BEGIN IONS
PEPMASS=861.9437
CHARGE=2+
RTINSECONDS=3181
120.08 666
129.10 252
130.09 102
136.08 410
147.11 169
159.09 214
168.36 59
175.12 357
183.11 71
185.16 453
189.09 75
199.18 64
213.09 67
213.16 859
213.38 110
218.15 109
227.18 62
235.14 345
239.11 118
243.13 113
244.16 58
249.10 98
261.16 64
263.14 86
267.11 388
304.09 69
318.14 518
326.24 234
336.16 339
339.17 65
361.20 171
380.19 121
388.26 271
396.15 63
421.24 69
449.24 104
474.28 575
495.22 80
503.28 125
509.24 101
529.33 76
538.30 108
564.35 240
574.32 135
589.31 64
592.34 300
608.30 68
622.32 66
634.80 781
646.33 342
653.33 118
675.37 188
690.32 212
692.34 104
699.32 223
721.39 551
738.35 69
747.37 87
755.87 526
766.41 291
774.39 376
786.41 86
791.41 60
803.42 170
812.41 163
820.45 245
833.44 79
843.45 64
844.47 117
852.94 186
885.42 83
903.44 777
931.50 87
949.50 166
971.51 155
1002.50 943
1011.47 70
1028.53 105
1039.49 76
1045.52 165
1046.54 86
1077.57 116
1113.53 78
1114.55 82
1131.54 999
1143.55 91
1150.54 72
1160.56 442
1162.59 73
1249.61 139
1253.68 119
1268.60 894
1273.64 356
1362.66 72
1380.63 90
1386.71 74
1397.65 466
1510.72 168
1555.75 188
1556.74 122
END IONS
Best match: VLLEHEVEQGDIWR
Posterior probability: 99%
Elemental formula: C77H119N21O24 | Matched intensity: 60% | Bond coverage: 13 of 13 | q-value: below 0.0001 | Precursor neutral mass: 1721.873 Da | Residues the ladder does not order: none
Peak identities:
  1131.54 y9
  1002.50 y8
  1268.60 y10
  213.16 b2
  634.80 y10^2+
  903.44 y7
  474.28 y3
  721.39 b6
  755.87 y12^2+
  1397.65 y11
  185.16 a2
  267.11 EH internal
  774.39 y6
  175.12 y1
  646.33 y5
  592.34 b5
  820.45 b7
  564.35 a5
  326.24 b3
  699.32 y11^2+
  159.09 imm W
  690.32 y11-H2O^2+
  852.94 precursor-H2O^2+
  361.20 y2
  1510.72 y12
  949.50 b8
  812.41 y13^2+
  1249.61 b11
  380.19 LEH internal
  239.11 EH-CO internal
  243.13 LE internal
  509.24 LEHE internal
  249.10 EH-H2O internal
  1380.63 y11-NH3
  885.42 y7-H2O
  495.22 EHEV internal
  1113.53 y9-H2O
  199.18 LL-CO internal
  589.31 y4
  396.15 EHE internal
  227.18 LL internal

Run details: Organism of origin: Maribacter sp. MAR_2009_72. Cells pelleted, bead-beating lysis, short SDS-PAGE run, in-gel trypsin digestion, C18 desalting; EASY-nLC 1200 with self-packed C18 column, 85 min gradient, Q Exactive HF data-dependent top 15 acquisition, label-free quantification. Protease used: trypsin. How were the spectra acquired? On Q Exactive HF, using HCD.